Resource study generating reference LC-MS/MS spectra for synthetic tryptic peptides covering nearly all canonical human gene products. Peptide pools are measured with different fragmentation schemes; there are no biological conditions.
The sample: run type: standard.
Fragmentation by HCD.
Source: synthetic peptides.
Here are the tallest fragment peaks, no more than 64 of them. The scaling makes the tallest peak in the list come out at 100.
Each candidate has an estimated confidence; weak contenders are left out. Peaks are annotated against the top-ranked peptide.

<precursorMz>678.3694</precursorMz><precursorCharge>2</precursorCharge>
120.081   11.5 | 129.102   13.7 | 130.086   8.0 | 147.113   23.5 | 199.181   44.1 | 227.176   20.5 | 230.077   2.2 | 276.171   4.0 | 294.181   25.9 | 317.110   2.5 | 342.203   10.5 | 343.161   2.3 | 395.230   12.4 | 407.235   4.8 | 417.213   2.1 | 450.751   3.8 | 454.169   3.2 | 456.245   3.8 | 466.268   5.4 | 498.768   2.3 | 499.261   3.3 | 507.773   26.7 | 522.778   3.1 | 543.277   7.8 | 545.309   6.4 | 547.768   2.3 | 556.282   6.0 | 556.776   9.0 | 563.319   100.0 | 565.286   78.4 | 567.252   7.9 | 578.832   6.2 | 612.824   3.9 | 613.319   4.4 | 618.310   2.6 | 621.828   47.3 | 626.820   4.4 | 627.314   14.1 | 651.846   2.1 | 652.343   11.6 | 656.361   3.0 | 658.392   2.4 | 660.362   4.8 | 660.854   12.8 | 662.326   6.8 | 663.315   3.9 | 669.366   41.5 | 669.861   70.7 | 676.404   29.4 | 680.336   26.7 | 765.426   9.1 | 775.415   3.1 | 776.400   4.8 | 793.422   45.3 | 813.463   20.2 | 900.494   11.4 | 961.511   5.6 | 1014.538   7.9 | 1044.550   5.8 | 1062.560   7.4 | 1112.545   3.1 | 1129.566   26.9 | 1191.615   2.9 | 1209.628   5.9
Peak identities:
147.113  y1 +K
294.181  y2 +F
395.230  y3 +T
466.268  y4 +A
563.319  y5 +P
676.404  y6 +L
813.463  y7 +H
407.235  y7^2
900.494  y8 +S
450.751  y8^2
1014.538  y9 +N
507.773  y9^2
1129.566  y10 +D
565.286  y10^2
621.828  y11^2 +L
227.176  b2 +LL
342.203  b3 +D
456.245  b4 +N
543.277  b5 +S
680.336  b6 +H
793.422  b7 +L
961.511  b9 +PA
1062.560  b10 +T
1209.628  b11 +F
129.102  y1-H2O
130.086  y1-NH3
276.171  y2-H2O
545.309  y5-H2O
658.392  y6-H2O
498.768  y9-H2O^2
499.261  y9-NH3^2
1112.545  y10-NH3
556.282  y10-H2O^2
556.776  y10-NH3^2
612.824  y11-H2O^2
613.319  y11-NH3^2
662.326  b6-H2O
663.315  b6-NH3
775.415  b7-H2O
776.400  b7-NH3
1044.550  b10-H2O
522.778  b10-H2O^2
1191.615  b11-H2O
199.181  a2
652.343  a6
765.426  a7
669.366  prec-H2O^2
669.861  prec-NH3^2
230.077  int DN
317.110  int DNS
343.161  int LDN
417.213  int PATF
454.169  int DNSH
120.081  immonium F
Candidate: LLDNSHLPATFK
Assignment confidence: 0.99
Modifications: none; Monoisotopic mass: 1354.7245 Da; Bonds covered: 11 of 11; Residues the ladder does not order: none